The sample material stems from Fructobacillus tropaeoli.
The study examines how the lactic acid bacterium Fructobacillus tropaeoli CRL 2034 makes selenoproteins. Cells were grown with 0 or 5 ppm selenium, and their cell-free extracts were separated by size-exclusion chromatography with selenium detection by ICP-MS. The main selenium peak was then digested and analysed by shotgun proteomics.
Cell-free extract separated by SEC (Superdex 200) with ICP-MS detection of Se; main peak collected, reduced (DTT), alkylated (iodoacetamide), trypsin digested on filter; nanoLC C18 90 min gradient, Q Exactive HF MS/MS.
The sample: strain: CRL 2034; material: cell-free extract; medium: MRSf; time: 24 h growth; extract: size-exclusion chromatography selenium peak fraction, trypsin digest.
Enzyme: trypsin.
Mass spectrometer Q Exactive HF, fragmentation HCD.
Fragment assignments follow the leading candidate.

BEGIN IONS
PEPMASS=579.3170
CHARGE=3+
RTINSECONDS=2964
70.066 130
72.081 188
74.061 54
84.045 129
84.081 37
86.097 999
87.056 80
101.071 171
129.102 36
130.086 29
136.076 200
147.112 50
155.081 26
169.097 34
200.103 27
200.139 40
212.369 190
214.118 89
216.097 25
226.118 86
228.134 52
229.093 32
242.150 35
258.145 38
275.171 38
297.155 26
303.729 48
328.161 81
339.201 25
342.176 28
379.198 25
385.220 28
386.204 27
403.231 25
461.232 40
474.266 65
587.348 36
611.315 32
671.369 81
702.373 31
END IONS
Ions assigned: 147.11 is y1 +K, 74.06 is y1++, 461.23 is y4 +NAE, 671.37 is y6 +PI, 214.12 is b2 +VN, 328.16 is b3 +N, 129.10 is y1-H2O, 130.09 is y1-NH3, 258.15 is y2-H2O, 155.08 is internal-PG, 169.10 is internal-AP, 200.14 is internal-NI-CO, 216.10 is internal-NT, 226.12 is internal-APG, 228.13 is internal-NI, 229.09 is internal-NN, 242.15 is internal-GAI, 297.16 is internal-APGA, 339.20 is internal-IAPG, 342.18 is internal-NNI, 70.07 is imm P, 72.08 is imm V, 84.05 is imm E-H2O, 84.08 is imm K-NH3, 86.10 is imm L/I, 87.06 is imm N
Putative peptide: VNNIAPGAINTPINAEK, fairly high
Modified residues: none
Calculated mass: 1734.9264 Da
Mass error: +1.6 ppm
Share of listed intensity explained: 72%
Backbone bonds with an ion: 5 of 16
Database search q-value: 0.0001
Observed mass: 1734.929 Da
Order not fixed by the main ion series: V1-N2, I4-T11, P12-I13, N14-E16